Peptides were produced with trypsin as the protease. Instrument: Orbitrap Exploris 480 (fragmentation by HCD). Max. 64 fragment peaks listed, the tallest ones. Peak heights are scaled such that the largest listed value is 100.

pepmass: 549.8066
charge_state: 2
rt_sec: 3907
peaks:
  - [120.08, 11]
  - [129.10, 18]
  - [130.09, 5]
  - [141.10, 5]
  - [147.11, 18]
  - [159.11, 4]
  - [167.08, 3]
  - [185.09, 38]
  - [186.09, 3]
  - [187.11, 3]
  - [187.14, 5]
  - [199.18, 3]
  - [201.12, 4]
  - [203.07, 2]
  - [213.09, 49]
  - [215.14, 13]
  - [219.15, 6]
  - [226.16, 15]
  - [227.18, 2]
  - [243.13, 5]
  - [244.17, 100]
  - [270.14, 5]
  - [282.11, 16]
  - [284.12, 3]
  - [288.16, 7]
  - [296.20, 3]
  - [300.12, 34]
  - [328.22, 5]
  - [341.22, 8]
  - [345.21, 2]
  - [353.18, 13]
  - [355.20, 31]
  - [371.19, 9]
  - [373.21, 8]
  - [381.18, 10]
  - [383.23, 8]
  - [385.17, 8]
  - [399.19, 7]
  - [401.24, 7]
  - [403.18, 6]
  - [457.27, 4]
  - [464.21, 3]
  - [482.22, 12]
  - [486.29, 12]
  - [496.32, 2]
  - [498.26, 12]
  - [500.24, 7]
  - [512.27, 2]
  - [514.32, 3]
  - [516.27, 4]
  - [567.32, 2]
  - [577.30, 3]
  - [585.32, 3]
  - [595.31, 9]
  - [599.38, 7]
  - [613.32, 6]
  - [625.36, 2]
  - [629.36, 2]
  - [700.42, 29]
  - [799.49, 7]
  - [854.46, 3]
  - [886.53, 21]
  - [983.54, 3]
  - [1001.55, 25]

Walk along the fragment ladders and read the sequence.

The neutral mass of the precursor (m/z 549.8066, 2+) is 1097.599 Da.

We read the y series from the C-terminus, starting from water plus a proton (19.018):
y1 147.11: +128.09 = K
y2 244.17: +97.06 = P
y3 373.21: +129.04 = E
y4 486.29: +113.08 = L/I
y5 599.38: +113.09 = L/I
y6 700.42: +101.04 = T
y7 799.49: +99.07 = V
y8 886.53: +87.04 = S
y9 1001.55: +115.02 = D
What is left from the last y ion to MH+: 97.06 = P

b ions in order from the N-terminus, measured from a proton (1.007):
b2 213.09: +212.08 = perhaps D + P (order unknown)
b3 300.12: +87.03 = S
b4 399.19: +99.07 = V
b5 500.24: +101.05 = T
b6 613.32: +113.08 = L/I

Record: peptide PDSVTIIEPK, matched; mass 1097.597 Da, calculated. Caveat: nothing in these steps tells L from I.

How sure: 99%
Matched peaks:
y1-H2O+: 129.10
y1-NH3+: 130.09
y1+: 147.11
int SV-CO: 159.11
a2+: 185.09
int SV: 187.11
int TI-CO: 187.14
int VT: 201.12
int DS: 203.07
b2+: 213.09
int TI: 215.14
y2-H2O+: 226.16
int IE: 243.13
y2+: 244.17
int SVT-H2O: 270.14
b3-H2O+: 282.11
int SVT: 288.16
b3+: 300.12
int TII: 328.22
y3-H2O+: 355.20
a4+: 371.19
y3+: 373.21
b4-H2O+: 381.18
b4+: 399.19
int SVTI: 401.24
int DSVT: 403.18
int TIIE: 457.27
b5-H2O+: 482.22
y4+: 486.29
b5+: 500.24
a6+: 585.32
b6-H2O+: 595.31
y5+: 599.38
b6+: 613.32
y6+: 700.42
y7+: 799.49
y8+: 886.53
y9-H2O+: 983.54
y9+: 1001.55